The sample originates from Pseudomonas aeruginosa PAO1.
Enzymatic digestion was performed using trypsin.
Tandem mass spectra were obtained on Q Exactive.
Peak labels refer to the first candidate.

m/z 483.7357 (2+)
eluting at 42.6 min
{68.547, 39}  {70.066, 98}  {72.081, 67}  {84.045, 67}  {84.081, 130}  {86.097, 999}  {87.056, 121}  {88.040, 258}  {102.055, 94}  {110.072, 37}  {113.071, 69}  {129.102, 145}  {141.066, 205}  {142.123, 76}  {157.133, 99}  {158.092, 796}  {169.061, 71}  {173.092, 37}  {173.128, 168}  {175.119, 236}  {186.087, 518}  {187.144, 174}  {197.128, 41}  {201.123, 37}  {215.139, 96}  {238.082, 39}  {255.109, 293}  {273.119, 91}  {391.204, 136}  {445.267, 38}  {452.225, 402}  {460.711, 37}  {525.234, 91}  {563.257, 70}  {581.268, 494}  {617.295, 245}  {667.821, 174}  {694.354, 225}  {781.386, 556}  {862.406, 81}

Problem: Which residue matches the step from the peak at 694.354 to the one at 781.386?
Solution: The gap comes to 87.032. The residue that fits is serine (S), residue mass 87.032.

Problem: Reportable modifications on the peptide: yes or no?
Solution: No, nothing to report.

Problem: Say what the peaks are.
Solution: 86.097 [imm. L/I], 158.092 [a2], 781.386 [y7], 186.087 [b2], 581.268 [y5], 452.225 [y4], 255.109 [b3-18], 175.119 [y1], 694.354 [y6], 173.128 [SI-28 internal], 87.056 [a1], 102.055 [imm. E], 273.119 [b3], 169.061 [b2-17], 563.257 [y5-18], 84.045 [imm. E-18], 201.123 [SI internal]

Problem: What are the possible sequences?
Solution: NASIEGGYR
Chance of being right: 0.99
Competing matches: nothing close

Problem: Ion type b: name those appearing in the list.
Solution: b2 and b3.

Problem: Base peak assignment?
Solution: The ion imm. L/I accounts for m/z 86.097: the immonium ion of leucine or isoleucine.

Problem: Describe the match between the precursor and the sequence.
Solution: A theoretical m/z of 483.7356 puts the error at +0.2 ppm.

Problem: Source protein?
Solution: PhoP/Q and low Mg2+ inducible outer membrane protein H1 (oprH, G3XD11), residues 155 to 163.